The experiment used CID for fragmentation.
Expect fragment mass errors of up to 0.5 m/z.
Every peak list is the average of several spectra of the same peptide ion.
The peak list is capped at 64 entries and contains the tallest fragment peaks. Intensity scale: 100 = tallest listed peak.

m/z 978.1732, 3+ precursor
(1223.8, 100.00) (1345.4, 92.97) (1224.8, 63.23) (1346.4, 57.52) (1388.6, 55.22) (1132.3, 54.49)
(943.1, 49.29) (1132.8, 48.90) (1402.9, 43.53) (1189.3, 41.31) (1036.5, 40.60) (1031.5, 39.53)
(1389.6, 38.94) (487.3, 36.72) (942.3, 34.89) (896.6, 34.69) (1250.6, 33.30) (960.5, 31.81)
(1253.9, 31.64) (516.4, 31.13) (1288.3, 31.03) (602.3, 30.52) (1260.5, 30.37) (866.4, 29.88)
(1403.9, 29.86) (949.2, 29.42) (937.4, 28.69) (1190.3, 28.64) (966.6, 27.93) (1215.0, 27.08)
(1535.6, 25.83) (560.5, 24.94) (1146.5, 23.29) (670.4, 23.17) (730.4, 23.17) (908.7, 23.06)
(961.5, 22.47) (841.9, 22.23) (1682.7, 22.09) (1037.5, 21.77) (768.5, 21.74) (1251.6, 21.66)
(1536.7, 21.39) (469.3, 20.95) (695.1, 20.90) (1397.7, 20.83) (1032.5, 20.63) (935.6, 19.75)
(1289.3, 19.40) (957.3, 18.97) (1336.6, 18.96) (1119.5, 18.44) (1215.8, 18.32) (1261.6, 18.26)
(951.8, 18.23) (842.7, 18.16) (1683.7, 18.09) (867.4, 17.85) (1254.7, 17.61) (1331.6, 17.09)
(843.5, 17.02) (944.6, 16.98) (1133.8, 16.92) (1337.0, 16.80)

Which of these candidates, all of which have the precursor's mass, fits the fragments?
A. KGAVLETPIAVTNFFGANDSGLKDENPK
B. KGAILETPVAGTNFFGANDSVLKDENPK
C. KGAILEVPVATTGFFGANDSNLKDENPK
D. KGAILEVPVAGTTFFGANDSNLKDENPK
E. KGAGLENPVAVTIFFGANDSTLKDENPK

KGAGLENPVAVTIFFGANDSTLKDENPK, option E.

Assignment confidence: very strong, 99%
Fragment annotation: 469.3 -> b10^2, 487.3 -> y4, 516.4 -> y9^2, 602.3 -> y5, 670.4 -> b7, 730.4 -> y6, 768.5 -> y14^2, 841.9 -> y15^2, 866.4 -> b9, 867.4 -> b9+i, 935.6 -> y27^3, 937.4 -> b10, 949.2 -> y17^2, 951.8 -> b19^2, 1031.5 -> y9, 1032.5 -> y9+i, 1036.5 -> b11, 1037.5 -> b11+i, 1119.5 -> b12-H2O, 1132.3 -> y21^2, 1146.5 -> y10, 1189.3 -> y22^2, 1223.8 -> b24^2, 1250.6 -> b13, 1251.6 -> b13+i, 1253.9 -> y23^2, 1260.5 -> y11, 1261.6 -> y11+i, 1288.3 -> b25^2, 1331.6 -> y12, 1336.6 -> b26-NH3^2 or b26-H2O^2, 1345.4 -> b26^2, 1388.6 -> y13, 1389.6 -> y13+i, 1397.7 -> b14, 1402.9 -> y27^2, 1535.6 -> y14, 1536.7 -> y14+i, 1682.7 -> y15, 1683.7 -> y15+i